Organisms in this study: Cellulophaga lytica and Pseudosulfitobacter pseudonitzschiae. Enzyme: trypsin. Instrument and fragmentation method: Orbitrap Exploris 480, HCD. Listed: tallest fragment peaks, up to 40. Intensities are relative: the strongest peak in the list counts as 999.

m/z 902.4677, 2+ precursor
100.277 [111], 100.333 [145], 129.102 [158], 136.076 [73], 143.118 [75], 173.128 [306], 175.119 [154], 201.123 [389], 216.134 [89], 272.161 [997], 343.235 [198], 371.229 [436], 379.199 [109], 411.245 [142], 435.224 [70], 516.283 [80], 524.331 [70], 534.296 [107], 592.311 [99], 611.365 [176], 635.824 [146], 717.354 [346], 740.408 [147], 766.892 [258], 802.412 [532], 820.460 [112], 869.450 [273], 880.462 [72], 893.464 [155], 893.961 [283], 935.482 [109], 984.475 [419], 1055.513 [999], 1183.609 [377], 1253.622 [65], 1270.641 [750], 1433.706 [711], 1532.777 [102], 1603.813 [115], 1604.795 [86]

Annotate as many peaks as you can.
y1 +R: 175.119
y3 +HV: 411.245
y4 +L: 524.331
y5 +S: 611.365
y6 +E: 740.408
y7 +E: 869.450
y8 +D: 984.475
y9 +A: 1055.513
y10 +K: 1183.609
y10^2: 592.311
y11 +S: 1270.641
y11^2: 635.824
y12 +Y: 1433.706
y12^2: 717.354
y13 +V: 1532.777
y13^2: 766.892
y14 +A: 1603.813
y14^2: 802.412
b2 +TV: 201.123
b3 +A: 272.161
b4 +V: 371.229
b5 +Y: 534.296
b8 +SKA: 820.460
b9 +D: 935.482
y11-17: 1253.622
b5-18: 516.283
a2: 173.128
a4: 343.235
precursor-18^2: 893.464
precursor-17^2: 893.961
int. SK: 216.134
int. YSK: 379.199
Imm-Y: 136.076

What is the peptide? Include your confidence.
{"TVAVYSKADEESLHVR": 0.99}